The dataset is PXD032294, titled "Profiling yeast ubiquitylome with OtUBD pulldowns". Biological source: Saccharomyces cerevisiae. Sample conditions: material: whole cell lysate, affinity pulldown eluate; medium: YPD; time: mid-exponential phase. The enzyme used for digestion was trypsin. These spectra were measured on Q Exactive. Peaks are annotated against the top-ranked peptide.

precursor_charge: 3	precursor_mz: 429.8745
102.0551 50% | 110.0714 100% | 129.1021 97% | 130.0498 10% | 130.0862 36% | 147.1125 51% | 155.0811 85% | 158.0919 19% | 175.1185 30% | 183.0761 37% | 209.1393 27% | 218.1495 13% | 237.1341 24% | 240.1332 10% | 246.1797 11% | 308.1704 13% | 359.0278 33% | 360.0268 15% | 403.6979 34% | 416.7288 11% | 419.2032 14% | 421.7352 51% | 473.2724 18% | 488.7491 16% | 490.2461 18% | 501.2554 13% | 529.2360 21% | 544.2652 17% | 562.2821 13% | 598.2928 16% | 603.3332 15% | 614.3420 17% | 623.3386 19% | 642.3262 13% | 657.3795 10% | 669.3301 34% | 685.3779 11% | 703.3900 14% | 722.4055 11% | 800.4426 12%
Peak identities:
y1 +K 147.1125
y5 598.2928
y6 +A 669.3301
y7²⁺ +H 403.6979
y9²⁺ +GI 488.7491
b2 +(-17.03)-QA 183.0761
y1-H2O 129.1021
y1-NH3 130.0862
y10-H2O²⁺ 544.2652
a2 155.0811
internal GIH 308.1704
Imm-E 102.0551
Imm-H 110.0714
Best candidate: (-17.03)-QAEGIHAAENHK
Chance of being right: 0.99
Next best: none in contention
Calculated mass: 1286.6004 Da | Error: +1.0 ppm | Share of listed intensity explained: 55% | Backbone bonds with an ion: 6 of 11 | Source protein: Uncharacterized protein YGR130C (YGR130C, P53278) | Location: 774-785 | Taxon: Saccharomyces cerevisiae | Neutral mass: 1286.602 Da